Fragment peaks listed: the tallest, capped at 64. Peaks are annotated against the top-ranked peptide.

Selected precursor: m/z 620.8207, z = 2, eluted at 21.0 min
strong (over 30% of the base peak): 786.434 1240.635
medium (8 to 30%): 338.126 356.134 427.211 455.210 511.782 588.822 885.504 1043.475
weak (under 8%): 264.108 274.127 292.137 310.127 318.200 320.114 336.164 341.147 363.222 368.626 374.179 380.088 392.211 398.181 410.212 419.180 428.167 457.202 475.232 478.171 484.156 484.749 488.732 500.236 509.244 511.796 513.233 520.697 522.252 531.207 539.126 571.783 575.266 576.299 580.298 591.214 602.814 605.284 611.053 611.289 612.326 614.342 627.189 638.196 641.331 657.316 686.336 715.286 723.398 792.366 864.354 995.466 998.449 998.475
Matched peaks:
y8	786.434
y9	885.504
y10^2+	511.782
b3	356.134
b4	455.210
b8^2+	398.181
b10	995.466
b3-18	338.126
b9-18	864.354
a4	427.211
p-64^2+	588.822
p	1240.635
PEGG internal	341.147
Best hit: M(+15.99)AHVPEGGSLVK (0.90)
PTMs: oxidation on M1
Molecular formula: C53H89N15O17S
Calculated monoisotopic mass: 1239.6282 Da
Mass error: -1.1 ppm
Explained intensity: 58%
Protein's organism: Caulobacter vibrioides
Observed mass: 1239.627 Da
Residues whose order the peaks leave open: M1-A2, P5-G8, S9-L10, V11-K12

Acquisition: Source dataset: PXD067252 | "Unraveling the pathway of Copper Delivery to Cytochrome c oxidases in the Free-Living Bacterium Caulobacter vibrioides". Species of origin: Caulobacter vibrioides NA1000. Experimental condition: strain: NA1000; material: whole cells. Digestion protease: trypsin. Mass spectrometer used: timsTOF Pro.